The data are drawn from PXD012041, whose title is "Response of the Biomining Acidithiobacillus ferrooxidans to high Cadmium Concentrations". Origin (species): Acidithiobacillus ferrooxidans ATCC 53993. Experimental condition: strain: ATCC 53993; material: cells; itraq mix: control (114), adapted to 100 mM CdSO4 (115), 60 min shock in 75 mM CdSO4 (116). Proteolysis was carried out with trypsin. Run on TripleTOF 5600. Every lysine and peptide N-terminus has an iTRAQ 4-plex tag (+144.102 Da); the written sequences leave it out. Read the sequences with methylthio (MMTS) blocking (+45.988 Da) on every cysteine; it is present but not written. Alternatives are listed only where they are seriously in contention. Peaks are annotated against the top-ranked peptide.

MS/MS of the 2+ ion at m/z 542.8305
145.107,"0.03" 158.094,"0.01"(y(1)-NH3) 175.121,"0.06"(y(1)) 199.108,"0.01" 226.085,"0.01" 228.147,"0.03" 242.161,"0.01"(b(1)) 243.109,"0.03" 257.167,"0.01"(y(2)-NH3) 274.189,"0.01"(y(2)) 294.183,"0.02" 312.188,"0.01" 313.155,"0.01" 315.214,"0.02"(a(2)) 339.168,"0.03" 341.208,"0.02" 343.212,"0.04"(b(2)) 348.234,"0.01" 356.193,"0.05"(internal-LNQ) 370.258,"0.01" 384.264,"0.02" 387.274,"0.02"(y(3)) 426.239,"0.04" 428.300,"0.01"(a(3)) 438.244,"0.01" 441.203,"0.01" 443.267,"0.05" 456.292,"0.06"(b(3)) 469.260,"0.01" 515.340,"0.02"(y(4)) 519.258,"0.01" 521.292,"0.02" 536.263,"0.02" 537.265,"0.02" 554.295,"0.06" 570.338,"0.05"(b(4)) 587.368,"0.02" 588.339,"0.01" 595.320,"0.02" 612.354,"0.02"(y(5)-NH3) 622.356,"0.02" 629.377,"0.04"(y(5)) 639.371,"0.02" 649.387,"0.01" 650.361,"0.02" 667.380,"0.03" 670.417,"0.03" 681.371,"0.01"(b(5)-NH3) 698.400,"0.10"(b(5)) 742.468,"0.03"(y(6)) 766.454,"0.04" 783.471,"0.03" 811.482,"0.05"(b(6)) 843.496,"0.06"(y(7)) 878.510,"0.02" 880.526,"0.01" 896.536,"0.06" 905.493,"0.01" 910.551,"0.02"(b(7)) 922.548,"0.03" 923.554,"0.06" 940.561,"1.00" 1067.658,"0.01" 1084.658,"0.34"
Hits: {"PTLNQLVR": "99%"}
Mods: only the fixed ones
Formula: C45[13C]3H85N14[15N]O13
Precursor mass error: -5.3 ppm
Share of listed intensity explained: 24%
Cleavages seen: 7 of 7
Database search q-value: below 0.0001
Taxon: Acidithiobacillus ferrooxidans
Measured neutral mass: 1083.646 Da
Order taken from the database: none